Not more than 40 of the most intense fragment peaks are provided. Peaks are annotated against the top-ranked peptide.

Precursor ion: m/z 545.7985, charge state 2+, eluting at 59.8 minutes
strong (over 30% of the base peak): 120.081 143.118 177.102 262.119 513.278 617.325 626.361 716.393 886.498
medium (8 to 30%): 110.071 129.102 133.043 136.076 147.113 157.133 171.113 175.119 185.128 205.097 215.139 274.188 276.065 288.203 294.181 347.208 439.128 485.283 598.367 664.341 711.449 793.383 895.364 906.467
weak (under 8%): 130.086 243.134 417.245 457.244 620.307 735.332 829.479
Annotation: y6 716.393 | y5 617.325 | a2 177.102 | F immonium 120.081 | y8 886.498 | b3 262.119 | int(GI-28) 143.118 | y1 175.119 | b2 205.097 | y2 288.203 | int(GI) 171.113 | int(EI-28) 215.139 | y3 417.245 | y7 829.479 | int(EI) 243.134
Proposed peptide: GFGIVAEEIR 0.90; else GFAVVAEEIR 0.10
Modifications: none
Monoisotopic mass: 1089.5819 Da
Explained intensity: 52%
Cleavages seen: 7 of 9
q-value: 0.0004
Neutral mass: 1089.582 Da
Order not shown by the fragments: G1-F2, A6-E7

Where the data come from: The peptides result from digestion with trypsin. Instrument: Orbitrap Exploris 480 (fragmentation by HCD).